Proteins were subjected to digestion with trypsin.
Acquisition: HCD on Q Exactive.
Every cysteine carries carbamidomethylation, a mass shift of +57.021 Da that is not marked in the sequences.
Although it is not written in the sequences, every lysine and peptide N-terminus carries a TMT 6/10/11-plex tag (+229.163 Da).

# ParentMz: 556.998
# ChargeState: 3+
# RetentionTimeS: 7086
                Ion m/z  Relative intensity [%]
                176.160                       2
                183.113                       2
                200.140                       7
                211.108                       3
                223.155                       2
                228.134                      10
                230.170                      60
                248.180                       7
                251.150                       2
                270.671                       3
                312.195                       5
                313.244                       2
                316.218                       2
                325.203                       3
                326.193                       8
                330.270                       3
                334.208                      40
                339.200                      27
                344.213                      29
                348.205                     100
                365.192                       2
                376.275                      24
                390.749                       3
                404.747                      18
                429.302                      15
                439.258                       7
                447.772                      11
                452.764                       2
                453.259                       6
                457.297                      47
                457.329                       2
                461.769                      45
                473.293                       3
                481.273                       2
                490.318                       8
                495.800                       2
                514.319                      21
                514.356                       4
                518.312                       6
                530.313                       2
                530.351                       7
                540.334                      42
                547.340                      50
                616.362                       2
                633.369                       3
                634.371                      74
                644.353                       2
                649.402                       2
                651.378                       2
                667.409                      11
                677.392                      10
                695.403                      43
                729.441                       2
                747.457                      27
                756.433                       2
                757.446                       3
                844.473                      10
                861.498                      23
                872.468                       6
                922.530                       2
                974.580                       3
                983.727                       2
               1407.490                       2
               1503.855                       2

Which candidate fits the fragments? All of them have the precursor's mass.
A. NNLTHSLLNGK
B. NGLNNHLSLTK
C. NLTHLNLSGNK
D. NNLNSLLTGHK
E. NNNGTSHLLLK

C.

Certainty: 99%
Explained peaks:
ion	m/z
y1	376.275
y2	490.318
y3	547.340
y4	634.371
y5	747.457
y6	861.498
y7	974.580
b1	344.213
b2	457.297
b4	695.403
b4^2	348.205
b5^2	404.747
b6	922.530
b6^2	461.769
b7^2	518.312
y2-NH3	473.293
y3-NH3	530.313
y4-H2O	616.362
y5-H2O	729.441
y6-NH3	844.473
b3-H2O	540.334
b4-H2O	677.392
b4-H2O^2	339.200
b6-H2O^2	452.764
b6-NH3^2	453.259
a1	316.218
a2	429.302
a3	530.351
a4	667.409
int(LN-CO)	200.140
int(HL-CO)	223.155
int(LN)	228.134
int(HL)	251.150
int(HLN)	365.192
intact tag	230.170